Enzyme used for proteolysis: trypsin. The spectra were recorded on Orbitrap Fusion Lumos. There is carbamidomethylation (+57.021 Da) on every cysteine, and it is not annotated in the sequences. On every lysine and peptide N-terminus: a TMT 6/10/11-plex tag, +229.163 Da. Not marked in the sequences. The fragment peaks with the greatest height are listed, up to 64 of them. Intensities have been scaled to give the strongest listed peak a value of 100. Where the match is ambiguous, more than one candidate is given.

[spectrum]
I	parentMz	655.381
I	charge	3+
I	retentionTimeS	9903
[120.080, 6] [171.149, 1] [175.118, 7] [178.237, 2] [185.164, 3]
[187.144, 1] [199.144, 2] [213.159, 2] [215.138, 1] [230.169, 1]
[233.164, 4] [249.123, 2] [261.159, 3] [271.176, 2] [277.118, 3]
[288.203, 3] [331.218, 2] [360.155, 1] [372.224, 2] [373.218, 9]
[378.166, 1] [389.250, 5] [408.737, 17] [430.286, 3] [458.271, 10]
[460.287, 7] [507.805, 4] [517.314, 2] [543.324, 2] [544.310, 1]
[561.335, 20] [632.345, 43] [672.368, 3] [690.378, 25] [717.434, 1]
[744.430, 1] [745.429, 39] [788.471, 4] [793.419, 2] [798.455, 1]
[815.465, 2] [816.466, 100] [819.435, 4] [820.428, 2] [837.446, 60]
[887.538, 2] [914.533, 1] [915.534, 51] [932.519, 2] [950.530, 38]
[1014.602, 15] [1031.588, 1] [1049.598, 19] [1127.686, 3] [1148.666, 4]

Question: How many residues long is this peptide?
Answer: 16 amino acid residues.

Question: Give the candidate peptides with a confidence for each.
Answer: TVSDLAVVLFETATLR
Assignment confidence: 0.99

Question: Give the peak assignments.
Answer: y1 at 175.118; y2 at 288.203; y3 at 389.250; y4 at 460.287; y5 at 561.335; y6 at 690.378; y7 at 837.446; y8 at 950.530; y9 at 1049.598; y10 at 1148.666; b1 at 331.218; b2 at 430.286; b3 at 517.314; b4 at 632.345; b5 at 745.429; b6 at 816.466; b7 at 915.534; b8 at 1014.602; b9 at 1127.686; y2-NH3 at 271.176; y3-NH3 at 372.224; y5-H2O at 543.324; y5-NH3 at 544.310; y6-H2O at 672.368; y7-H2O at 819.435; y8-H2O at 932.519; y9-H2O at 1031.588; b6-H2O at 798.455; a5 at 717.434; a6 at 788.471; a7 at 887.538; int VV-CO at 171.149; int VL-CO at 185.164; int TL-CO at 187.144; int VV at 199.144; int VL at 213.159; int TL at 215.138; int LF-CO at 233.164; int FE-CO at 249.123; int LF at 261.159; int FE at 277.118; int FET-H2O at 360.155; int FET at 378.166; imm F at 120.080; intact tag at 230.169

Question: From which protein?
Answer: Histidine kinase/HSP90-like ATPase domain-containing protein (HSP90B1, A0ABI7Y6V5), residues 625 to 640.

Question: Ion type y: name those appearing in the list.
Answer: y1, y2, y3, y4, y5, y6, y7, y8, y9 and y10.

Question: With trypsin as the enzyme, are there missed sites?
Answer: No, none.